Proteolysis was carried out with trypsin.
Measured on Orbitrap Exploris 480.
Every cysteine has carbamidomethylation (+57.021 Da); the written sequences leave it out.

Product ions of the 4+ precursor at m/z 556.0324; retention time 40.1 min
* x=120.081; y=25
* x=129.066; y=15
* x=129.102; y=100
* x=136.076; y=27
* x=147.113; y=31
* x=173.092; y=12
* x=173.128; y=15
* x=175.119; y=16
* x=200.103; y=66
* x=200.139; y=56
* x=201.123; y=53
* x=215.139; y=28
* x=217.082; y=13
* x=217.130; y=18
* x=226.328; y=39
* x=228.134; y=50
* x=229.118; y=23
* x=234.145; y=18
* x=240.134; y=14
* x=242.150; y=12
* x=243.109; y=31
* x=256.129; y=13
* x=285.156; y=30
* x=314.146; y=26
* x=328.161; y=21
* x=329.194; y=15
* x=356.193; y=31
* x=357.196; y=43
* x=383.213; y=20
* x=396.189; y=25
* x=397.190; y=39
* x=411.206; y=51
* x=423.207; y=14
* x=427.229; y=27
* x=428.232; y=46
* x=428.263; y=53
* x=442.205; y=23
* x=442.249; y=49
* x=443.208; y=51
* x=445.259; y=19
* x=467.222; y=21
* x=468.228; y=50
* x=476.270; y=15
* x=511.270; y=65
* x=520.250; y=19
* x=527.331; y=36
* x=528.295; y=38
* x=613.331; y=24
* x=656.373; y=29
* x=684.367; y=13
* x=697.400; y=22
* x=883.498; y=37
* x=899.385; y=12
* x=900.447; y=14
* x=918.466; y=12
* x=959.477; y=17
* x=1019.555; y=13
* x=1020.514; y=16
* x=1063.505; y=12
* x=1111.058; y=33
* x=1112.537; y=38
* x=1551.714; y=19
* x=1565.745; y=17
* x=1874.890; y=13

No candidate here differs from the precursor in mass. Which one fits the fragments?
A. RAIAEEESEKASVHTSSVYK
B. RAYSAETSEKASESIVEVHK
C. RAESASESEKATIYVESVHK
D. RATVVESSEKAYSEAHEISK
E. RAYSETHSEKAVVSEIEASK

Choice D, RATVVESSEKAYSEAHEISK. b and y ions matched: 3 for A, 2 for B, 1 for C, 14 for D and 4 for E.

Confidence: secure
Labelled peaks: 147.113 y1, 234.145 y2, 476.270 y4, 613.331 y5, 684.367 y6, 900.447 y8, 1063.505 y9, 1565.745 y14, 329.194 b3, 428.263 b4, 527.331 b5, 656.373 b6, 959.477 b9, 1874.890 b17, 129.102 y1-H2O, 1111.058 p(2+), 136.076 Imm-Y